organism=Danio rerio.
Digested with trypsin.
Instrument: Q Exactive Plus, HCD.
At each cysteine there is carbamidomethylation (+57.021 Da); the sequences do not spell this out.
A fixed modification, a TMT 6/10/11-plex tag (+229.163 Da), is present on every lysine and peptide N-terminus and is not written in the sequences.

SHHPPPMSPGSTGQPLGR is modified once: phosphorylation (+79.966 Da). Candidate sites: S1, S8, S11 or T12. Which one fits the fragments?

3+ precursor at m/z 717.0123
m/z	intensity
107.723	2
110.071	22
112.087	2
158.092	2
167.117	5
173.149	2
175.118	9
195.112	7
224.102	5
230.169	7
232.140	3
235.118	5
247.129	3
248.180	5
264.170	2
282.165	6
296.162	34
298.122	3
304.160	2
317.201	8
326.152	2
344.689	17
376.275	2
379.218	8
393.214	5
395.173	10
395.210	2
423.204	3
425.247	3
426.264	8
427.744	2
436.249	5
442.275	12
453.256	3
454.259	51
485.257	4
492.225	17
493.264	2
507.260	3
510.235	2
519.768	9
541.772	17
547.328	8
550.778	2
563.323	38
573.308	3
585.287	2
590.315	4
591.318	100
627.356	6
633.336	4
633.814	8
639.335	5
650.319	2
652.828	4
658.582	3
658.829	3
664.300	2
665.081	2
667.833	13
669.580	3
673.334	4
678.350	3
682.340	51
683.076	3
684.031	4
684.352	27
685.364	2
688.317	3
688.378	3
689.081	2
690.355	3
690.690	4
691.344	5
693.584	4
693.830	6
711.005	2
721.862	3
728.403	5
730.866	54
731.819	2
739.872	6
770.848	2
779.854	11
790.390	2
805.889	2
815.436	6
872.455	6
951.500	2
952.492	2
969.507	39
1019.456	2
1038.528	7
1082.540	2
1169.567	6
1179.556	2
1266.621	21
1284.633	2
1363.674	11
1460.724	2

The signal assigned to y8 at 815.436, y9 at 872.455 and y10 at 969.507 is compatible with S8 and not with S11. Agreement with y8 at 815.436, y9 at 872.455 and y10 at 969.507 is found for S8 but not for T12. Localization to S8 is in line with b3^2 at 296.162, b2 at 454.259 and b3 at 591.318; localization to S1 is not. The site is S8: SHHPPPMS[Phospho]PGSTGQPLGR.

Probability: 0.99
What each peak is:
m/z 110.071: immonium H
m/z 112.087: immonium R-17
m/z 158.092: y1-17
m/z 167.117: internal PP-28
m/z 175.118: y1
m/z 195.112: internal PP
m/z 230.169: intact tag
m/z 232.140: y2
m/z 235.118: internal HP
m/z 296.162: b3^2
m/z 317.201: b1
m/z 326.152: internal PPM
m/z 344.689: b4^2
m/z 393.214: b5^2
m/z 423.204: internal PPPM
m/z 425.247: y4-17
m/z 426.264: a2
m/z 436.249: b2-18
m/z 442.275: y4
m/z 454.259: b2
m/z 485.257: y10^2
m/z 507.260: b7^2
m/z 519.768: y11-98^2
m/z 541.772: b8-98^2
m/z 563.323: a3
m/z 573.308: b3-18
m/z 585.287: y12-98^2
m/z 591.318: b3
m/z 627.356: y6
m/z 633.814: y13-98^2
m/z 682.340: y14-98^2
m/z 684.352: p-98^3
m/z 711.005: p-18^3
m/z 728.403: y7
m/z 730.866: y15-98^2
m/z 770.848: y15-18^2
m/z 779.854: y15^2
m/z 815.436: y8
m/z 872.455: y9
m/z 951.500: y10-18
m/z 969.507: y10
m/z 1038.528: y11-98
m/z 1082.540: b8-98
m/z 1169.567: y12-98
m/z 1266.621: y13-98
m/z 1363.674: y14-98
m/z 1460.724: y15-98